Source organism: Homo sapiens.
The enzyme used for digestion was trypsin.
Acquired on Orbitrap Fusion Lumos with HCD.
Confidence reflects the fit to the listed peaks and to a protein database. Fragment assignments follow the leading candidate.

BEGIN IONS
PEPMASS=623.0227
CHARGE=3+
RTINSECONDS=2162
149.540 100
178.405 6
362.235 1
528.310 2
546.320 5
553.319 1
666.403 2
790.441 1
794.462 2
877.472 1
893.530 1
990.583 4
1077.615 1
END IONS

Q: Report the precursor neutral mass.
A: In daltons, 1866.046, from (m/z − 1.00728) × 3.

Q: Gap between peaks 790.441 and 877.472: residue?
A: Peak-to-peak difference 87.031; matches serine (S), residue mass 87.032.

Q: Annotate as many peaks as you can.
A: 553.32 (y4) | 666.40 (y5 +L) | 794.46 (y6 +Q) | 893.53 (y7 +V) | 990.58 (y8 +P) | 1077.62 (y9 +S) | 362.24 (b1 +(tmtpro)-G) | 546.32 (b3 +PS) | 790.44 (b5 +PF) | 877.47 (b6 +S) | 528.31 (b3-H2O)

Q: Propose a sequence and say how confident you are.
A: (tmtpro)-GPSPFSPVQLHQLR (confidence 0.99)

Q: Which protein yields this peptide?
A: SWI/SNF-related matrix-associated actin-dependent regulator of chromatin subfamily A member 2 (SMARCA2, P51531), residues 170 to 183.

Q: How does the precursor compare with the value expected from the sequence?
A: That is an error of +1.4 ppm, since the calculated m/z is 623.0218.